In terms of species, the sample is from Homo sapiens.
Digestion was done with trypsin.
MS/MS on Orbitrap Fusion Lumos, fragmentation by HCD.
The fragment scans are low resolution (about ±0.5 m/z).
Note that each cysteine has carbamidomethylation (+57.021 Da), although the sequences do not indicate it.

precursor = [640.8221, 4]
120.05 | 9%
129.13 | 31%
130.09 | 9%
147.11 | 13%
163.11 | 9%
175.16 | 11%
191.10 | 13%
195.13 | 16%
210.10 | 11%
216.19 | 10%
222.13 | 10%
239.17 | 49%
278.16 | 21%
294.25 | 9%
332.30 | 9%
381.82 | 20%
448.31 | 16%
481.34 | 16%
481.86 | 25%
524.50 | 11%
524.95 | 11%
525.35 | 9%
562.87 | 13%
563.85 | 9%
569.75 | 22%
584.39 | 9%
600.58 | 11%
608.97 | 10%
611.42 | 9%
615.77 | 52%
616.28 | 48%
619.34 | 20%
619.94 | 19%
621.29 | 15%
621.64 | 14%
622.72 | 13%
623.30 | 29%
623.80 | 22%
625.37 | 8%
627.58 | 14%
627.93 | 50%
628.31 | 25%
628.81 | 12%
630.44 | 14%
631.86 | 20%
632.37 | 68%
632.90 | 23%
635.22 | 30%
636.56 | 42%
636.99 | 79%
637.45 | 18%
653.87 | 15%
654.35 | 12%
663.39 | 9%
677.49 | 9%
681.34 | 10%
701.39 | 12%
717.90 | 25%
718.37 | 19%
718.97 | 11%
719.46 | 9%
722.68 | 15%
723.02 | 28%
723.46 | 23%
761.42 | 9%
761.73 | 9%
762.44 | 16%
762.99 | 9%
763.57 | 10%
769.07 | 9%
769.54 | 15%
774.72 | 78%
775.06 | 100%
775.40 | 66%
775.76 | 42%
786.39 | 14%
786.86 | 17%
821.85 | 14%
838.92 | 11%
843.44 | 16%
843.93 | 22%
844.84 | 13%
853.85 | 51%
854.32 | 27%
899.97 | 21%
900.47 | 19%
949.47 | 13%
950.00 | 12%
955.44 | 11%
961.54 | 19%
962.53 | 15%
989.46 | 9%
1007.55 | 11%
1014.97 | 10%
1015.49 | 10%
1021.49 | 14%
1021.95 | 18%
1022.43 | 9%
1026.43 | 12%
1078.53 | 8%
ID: THGVHMVLNHQGRPSGDAFIQMK (0.99)
Modifications: none
Chemical formula: C110H174N36O31S2
Error: +0.2 ppm
Explained intensity: 29%
Bond coverage: 13 of 22
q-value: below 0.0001
Protein match: Epithelial splicing regulatory protein 1 (ESRP1, Q6NXG1)
Protein positions: 474-496
Taxon: Homo sapiens
Neutral mass: 2559.259 Da
Annotated peaks:
F immonium: 120.05
y1-H2O: 129.13
y1: 147.11
b2: 239.17
y2: 278.16
b6²⁺: 332.30
b7²⁺: 381.82
y11²⁺: 625.37
b11²⁺: 627.93
b18³⁺: 632.37
p-H2O⁴⁺: 636.56
y12²⁺: 653.87
b6: 663.39
y13²⁺: 717.90
b7: 762.44
y21³⁺: 775.06
y14²⁺: 786.39
y15²⁺: 843.44
y16²⁺: 899.97
y17²⁺: 949.47
b9: 989.46
y18²⁺: 1014.97
b19²⁺: 1021.49